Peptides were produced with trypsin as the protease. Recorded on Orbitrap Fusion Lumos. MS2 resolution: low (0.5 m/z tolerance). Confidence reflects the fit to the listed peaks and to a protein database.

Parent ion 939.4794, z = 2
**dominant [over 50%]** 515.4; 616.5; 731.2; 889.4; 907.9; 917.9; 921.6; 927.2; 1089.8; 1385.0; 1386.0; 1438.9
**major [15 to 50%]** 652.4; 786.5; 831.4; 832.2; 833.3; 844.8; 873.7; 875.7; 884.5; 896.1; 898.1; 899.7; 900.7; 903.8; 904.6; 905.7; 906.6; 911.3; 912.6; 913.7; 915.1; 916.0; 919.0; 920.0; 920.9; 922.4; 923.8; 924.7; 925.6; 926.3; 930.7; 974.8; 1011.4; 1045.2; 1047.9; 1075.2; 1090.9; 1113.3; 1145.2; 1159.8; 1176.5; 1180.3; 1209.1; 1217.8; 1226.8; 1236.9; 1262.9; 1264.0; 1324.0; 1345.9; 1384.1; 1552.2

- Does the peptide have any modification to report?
  Modifications to report: none.

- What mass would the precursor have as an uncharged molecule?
  Subtract 1.00728 from the m/z and multiply the result by 2: 1876.944 Da.

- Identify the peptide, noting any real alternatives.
  TPQIDSFDTSGITPGTLK
How sure: secure, 99%

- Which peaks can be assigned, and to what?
  m/z 515.4: y5
m/z 616.5: y6 +T
m/z 786.5: y8 +GI
m/z 873.7: y9 +S
m/z 974.8: y10 +T
m/z 1089.8: y11 +D
m/z 1236.9: y12 +F
m/z 1324.0: y13 +S
m/z 1438.9: y14 +D
m/z 1552.2: y15 +I
m/z 889.4: y17^2 +PQ
m/z 904.6: b8
m/z 1262.9: b12
m/z 1345.9: b13-H2O
m/z 930.7: precursor-H2O^2
m/z 1090.9: y11 iso1
m/z 1264.0: b12 iso1

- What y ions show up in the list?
  y5, y6, y8, y9, y10, y11, y12, y13, y14, y15 and y17.

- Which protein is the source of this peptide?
  ATP-binding cassette transporter (PGP4E-1, D8S3C1), residues 345 to 362; it is shared, with other genes numbering 1.

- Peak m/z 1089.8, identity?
  The peak at m/z 1089.8 belongs to y11, i.e. the last 11 residues (DTSGITPGTLK), charge 1+.